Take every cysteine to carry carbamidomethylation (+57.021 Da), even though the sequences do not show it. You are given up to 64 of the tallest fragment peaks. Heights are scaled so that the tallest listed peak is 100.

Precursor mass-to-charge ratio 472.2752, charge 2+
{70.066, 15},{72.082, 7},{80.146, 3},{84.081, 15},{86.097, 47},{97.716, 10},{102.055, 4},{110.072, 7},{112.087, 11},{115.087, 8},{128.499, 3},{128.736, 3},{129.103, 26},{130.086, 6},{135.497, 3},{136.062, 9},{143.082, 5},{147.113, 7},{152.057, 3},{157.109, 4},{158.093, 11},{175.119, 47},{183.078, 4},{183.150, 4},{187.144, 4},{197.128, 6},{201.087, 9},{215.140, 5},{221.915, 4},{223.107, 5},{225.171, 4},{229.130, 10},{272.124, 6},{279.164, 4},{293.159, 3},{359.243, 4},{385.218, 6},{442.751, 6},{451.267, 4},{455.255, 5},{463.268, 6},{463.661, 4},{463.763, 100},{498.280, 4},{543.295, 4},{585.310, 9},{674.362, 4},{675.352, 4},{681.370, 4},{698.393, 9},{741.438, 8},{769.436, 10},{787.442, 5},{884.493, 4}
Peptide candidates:
* RLNNSLAR	confident
Mods: none
Theoretical neutral mass: 942.5359 Da
Intensity explained: 59%
Backbone bonds with an ion: 6 of 7
Source protein: Probable branched-chain-amino-acid aminotransferase (ilvE, P63512)
Position in protein: 93-100
Taxon: Staphylococcus aureus
Neutral mass: 942.536 Da
Fragment annotation:
{70.066, 15} <unassigned>,{72.082, 7} <unassigned>,{80.146, 3} <unassigned>,{84.081, 15} <unassigned>,{86.097, 47} <Imm-L/I>,{97.716, 10} <unassigned>,{102.055, 4} <unassigned>,{110.072, 7} <unassigned>,{112.087, 11} <Imm-R-NH3>,{115.087, 8} <unassigned>,{128.499, 3} <unassigned>,{128.736, 3} <unassigned>,{129.103, 26} <unassigned>,{130.086, 6} <unassigned>,{135.497, 3} <unassigned>,{136.062, 9} <unassigned>,{143.082, 5} <unassigned>,{147.113, 7} <unassigned>,{152.057, 3} <unassigned>,{157.109, 4} <y1-H2O>,{158.093, 11} <y1-NH3>,{175.119, 47} <y1>,{183.078, 4} <unassigned>,{183.150, 4} <unassigned>,{187.144, 4} <unassigned>,{197.128, 6} <unassigned>,{201.087, 9} <unassigned>,{215.140, 5} <unassigned>,{221.915, 4} <unassigned>,{223.107, 5} <unassigned>,{225.171, 4} <unassigned>,{229.130, 10} <y2-NH3>,{272.124, 6} <unassigned>,{279.164, 4} <unassigned>,{293.159, 3} <b5²⁺>,{359.243, 4} <y3>,{385.218, 6} <b7²⁺>,{442.751, 6} <unassigned>,{451.267, 4} <unassigned>,{455.255, 5} <unassigned>,{463.268, 6} <precursor-H2O²⁺>,{463.661, 4} <unassigned>,{463.763, 100} <precursor-NH3²⁺>,{498.280, 4} <b4>,{543.295, 4} <y5-NH3>,{585.310, 9} <b5>,{674.362, 4} <y6>,{675.352, 4} <unassigned>,{681.370, 4} <b6-NH3>,{698.393, 9} <b6>,{741.438, 8} <a7>,{769.436, 10} <b7>,{787.442, 5} <y7>,{884.493, 4} <unassigned>

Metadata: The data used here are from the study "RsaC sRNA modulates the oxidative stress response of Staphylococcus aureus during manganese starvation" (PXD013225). Source species: Staphylococcus aureus. Sample details: material: cytoplasmic proteins; method: label-free nanoLC-MS/MS. The digestion used trypsin.